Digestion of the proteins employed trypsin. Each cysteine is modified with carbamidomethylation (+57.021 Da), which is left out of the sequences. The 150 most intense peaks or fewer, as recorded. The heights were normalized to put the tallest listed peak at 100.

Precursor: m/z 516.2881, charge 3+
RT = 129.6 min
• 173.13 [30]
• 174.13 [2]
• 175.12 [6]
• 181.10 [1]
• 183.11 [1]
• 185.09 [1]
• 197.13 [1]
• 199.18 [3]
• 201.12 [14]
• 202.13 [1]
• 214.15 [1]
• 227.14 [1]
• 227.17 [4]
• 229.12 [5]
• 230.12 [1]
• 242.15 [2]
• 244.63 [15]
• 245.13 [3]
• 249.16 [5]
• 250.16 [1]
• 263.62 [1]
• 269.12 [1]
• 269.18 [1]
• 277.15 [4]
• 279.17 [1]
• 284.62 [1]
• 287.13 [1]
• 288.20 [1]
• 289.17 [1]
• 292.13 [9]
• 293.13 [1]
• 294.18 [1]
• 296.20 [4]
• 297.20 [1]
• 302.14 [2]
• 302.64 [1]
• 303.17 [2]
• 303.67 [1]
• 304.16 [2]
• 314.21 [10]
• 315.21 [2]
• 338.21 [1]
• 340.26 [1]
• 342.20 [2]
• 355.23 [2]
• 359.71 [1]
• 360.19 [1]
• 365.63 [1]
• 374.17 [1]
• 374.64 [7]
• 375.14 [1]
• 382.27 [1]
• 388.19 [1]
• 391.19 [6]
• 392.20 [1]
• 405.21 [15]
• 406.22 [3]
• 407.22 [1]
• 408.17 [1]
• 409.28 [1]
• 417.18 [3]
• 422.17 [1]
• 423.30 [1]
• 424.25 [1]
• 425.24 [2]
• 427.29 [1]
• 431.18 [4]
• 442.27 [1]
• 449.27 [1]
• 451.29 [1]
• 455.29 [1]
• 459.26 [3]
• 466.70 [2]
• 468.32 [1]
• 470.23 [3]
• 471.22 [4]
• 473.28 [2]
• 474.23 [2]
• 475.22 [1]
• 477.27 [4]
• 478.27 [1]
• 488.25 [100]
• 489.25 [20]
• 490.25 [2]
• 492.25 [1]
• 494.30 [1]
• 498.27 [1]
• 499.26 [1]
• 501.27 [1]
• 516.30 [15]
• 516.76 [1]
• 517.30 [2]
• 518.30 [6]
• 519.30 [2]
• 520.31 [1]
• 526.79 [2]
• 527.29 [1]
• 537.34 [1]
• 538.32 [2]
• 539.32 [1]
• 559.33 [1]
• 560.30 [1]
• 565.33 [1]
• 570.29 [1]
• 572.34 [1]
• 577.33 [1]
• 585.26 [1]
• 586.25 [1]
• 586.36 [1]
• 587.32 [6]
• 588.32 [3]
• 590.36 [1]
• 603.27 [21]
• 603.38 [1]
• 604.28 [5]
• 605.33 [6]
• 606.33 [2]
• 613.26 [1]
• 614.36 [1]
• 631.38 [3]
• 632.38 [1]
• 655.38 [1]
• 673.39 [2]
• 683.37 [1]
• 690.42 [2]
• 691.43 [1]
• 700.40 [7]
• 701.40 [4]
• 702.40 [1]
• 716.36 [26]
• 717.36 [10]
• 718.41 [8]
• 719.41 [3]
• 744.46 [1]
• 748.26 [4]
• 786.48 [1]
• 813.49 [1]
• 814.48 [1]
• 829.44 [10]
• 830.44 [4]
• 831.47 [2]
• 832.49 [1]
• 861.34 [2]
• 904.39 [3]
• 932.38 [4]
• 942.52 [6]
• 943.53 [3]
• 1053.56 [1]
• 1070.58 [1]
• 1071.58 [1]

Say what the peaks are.
173.13 a2; 174.13 a2 isotope; 175.12 y1; 183.11 b2-H2O; 185.09 int(PS); 199.18 int(IL-CO); 201.12 b2; 202.13 b2 isotope; 214.15 int(QL-CO); 227.17 int(IL); 229.12 int(LD); 230.12 int(LD) isotope; 242.15 int(QL); 244.63 y4^2+; 245.13 y4^2+ isotope; 249.16 int(LY-CO); 250.16 int(LY-CO) isotope; 277.15 int(LY); 287.13 y2-NH3; 292.13 int(YQ); 293.13 int(YQ) isotope; 296.20 b3-H2O; 297.20 b3-H2O isotope; 302.14 y5^2+; 302.64 y5^2+ isotope; 304.16 y2; 314.21 b3; 315.21 b3 isotope; 340.26 int(LLL); 342.20 int(LLD); 355.23 int(QLL); 374.17 y3-NH3; 391.19 y3; 392.20 y3 isotope; 405.21 int(LYQ); 406.22 int(LYQ) isotope; 449.27 a4; 455.29 int(LLLD); 459.26 b4-H2O; 468.32 int(QLLL); 470.23 y4-H2O; 471.22 y4-NH3; 477.27 b4; 478.27 b4 isotope; 488.25 y4; 489.25 y4 isotope; 490.25 y4 2nd isotope; 518.30 int(ILYQ); 519.30 int(ILYQ) isotope; 526.79 y9-H2O^2+; 527.29 y9-H2O^2+ isotope; 577.33 a5; 585.26 y5-H2O; 586.25 y5-NH3; 587.32 b5-H2O; 603.27 y5; 604.28 y5 isotope; 605.33 b5; 606.33 b5 isotope; 690.42 a6; 691.43 a6 isotope; 700.40 b6-H2O; 701.40 b6-H2O isotope; 702.40 b6-H2O 2nd isotope; 716.36 y6; 717.36 y6 isotope; 718.41 b6; 719.41 b6 isotope; 813.49 b7-H2O; 814.48 b7-H2O isotope; 829.44 y7; 830.44 y7 isotope; 942.52 y8; 943.53 y8 isotope; 1053.56 y9-NH3; 1070.58 y9; 1071.58 y9 isotope

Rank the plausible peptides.
SILYQLLLDPSER - near certain, 99%